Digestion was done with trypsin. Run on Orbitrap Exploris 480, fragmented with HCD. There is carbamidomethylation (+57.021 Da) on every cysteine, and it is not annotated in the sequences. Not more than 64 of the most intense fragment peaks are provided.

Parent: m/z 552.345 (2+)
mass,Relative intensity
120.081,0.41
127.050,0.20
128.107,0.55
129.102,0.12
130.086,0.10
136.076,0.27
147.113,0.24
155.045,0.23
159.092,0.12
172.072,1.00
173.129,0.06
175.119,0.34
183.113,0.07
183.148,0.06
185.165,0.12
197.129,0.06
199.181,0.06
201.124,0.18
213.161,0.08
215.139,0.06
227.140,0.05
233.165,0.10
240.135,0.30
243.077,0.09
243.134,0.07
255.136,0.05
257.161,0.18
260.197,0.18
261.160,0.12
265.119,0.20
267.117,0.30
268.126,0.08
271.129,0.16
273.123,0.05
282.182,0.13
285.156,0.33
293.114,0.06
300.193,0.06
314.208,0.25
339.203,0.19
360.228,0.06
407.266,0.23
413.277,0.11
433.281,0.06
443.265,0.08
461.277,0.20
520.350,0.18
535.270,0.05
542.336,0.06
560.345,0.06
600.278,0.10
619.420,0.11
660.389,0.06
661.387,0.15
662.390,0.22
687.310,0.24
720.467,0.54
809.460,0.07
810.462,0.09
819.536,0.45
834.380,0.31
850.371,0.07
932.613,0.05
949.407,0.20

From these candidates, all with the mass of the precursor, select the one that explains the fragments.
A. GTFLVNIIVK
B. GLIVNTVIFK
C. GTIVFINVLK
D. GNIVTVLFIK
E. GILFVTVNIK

Answer: D

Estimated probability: 0.99
Labelled peaks:
imm(F) 120.081
y1-H2O 129.102
y1-NH3 130.086
y1 147.113
b2-NH3 155.045
b2 172.072
a3 257.161
y2 260.197
b3-NH3 268.126
internal VTV-H2O 282.182
b3 285.156
internal VTV 300.193
internal IVT 314.208
internal VLF 360.228
y3 407.266
internal IVTV 413.277
internal TVLF 461.277
y4 520.350
y5 619.420
y6 720.467
y7 819.536
y8 932.613